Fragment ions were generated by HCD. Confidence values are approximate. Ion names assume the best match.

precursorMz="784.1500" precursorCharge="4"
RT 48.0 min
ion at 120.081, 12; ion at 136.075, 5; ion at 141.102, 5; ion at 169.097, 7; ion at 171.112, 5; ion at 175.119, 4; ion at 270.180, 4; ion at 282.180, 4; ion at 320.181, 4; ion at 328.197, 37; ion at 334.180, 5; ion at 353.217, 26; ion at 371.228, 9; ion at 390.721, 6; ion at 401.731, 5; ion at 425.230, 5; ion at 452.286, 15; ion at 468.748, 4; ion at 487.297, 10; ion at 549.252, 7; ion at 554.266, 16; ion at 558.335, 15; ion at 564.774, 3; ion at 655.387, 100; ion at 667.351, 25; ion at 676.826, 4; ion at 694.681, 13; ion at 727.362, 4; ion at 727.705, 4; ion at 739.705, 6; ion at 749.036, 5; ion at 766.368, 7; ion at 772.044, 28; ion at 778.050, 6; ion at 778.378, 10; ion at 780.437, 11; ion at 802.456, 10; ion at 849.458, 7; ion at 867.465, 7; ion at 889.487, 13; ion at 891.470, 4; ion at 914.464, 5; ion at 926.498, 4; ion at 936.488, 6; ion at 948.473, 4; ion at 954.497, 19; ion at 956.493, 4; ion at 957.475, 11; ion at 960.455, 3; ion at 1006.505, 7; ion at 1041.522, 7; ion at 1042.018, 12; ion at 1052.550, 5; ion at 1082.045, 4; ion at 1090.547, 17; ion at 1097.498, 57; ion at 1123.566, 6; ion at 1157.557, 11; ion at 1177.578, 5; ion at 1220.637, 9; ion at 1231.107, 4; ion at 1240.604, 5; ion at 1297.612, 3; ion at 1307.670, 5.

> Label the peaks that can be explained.
y1 175.119; y4 487.297; y5 558.335; y6 655.387; y6++ 328.197; y7 802.456; y7++ 401.731; y8 889.487; y9 1052.550; y11 1220.637; y12 1307.670; y18++ 1006.505; y19++ 1042.018; y20++ 1090.547; y22++ 1177.578; b5 554.266; b6 667.351; b6++ 334.180; b7 780.437; b7++ 390.721; b8 867.465; b9 954.497; b14++ 727.362; b18++ 957.475; b20++ 1041.522; b20+++ 694.681; b21+++ 749.036; b22+++ 778.050; b8-H2O 849.458; b8-H2O++ 425.230; b9-H2O 936.488; b9-H2O++ 468.748; b18-H2O++ 948.473; b22-H2O++ 1157.557; a9 926.498; internal-PA-CO 141.102; internal-PA 169.097; internal-PAAI 353.217; F immonium 120.081; Y immonium 136.075; b22+++ isotope 778.378

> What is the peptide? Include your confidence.
DRPNALLSSPATETVHHSPAYSFPAAIQR
Confidence: almost certain
Not ruled out: none close

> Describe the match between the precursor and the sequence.
Theoretical m/z 784.1508; mass error -1.0 ppm.